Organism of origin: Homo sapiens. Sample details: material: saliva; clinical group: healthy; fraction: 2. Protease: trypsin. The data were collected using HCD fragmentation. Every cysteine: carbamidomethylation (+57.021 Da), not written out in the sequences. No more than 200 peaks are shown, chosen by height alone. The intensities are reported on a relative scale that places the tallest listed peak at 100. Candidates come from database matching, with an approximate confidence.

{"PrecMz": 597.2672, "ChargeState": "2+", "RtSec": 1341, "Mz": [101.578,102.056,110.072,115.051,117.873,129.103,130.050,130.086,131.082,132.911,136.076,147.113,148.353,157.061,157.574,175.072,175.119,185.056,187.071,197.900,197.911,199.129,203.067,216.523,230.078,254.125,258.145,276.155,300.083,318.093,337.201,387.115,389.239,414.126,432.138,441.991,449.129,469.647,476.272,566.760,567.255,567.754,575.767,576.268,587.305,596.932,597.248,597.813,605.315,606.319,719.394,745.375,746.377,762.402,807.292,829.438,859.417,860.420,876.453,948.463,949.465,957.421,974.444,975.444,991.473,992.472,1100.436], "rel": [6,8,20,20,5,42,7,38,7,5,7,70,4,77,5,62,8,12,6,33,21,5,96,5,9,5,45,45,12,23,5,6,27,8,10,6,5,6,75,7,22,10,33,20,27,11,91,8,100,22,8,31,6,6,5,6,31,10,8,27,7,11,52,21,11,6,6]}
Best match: SDDNR[Deamidated]ESLEK (prob. 0.99)
Modified residues: citrullination on R5
Precursor mass error: -0.8 ppm
Explained intensity: 63%
Protein: UMP-CMP kinase (CMPK1, P30085)
Organism: Homo sapiens
Fragment annotation:
147.113 y1
276.155 y2
389.239 y3
476.272 y4
605.315 y5
762.402 y6
876.453 y7
991.473 y8
203.067 b2
318.093 b3
432.138 b4
129.103 y1-H2O
130.086 y1-NH3
258.145 y2-H2O
587.305 y5-H2O
745.375 y6-NH3
859.417 y7-NH3
974.444 y8-NH3
185.056 b2-H2O
300.083 b3-H2O
414.126 b4-H2O
175.072 a2
230.078 int. DN
102.056 E immonium
606.319 y5 M+1
746.377 y6-NH3 M+1
860.420 y7-NH3 M+1
975.444 y8-NH3 M+1
992.472 y8 M+1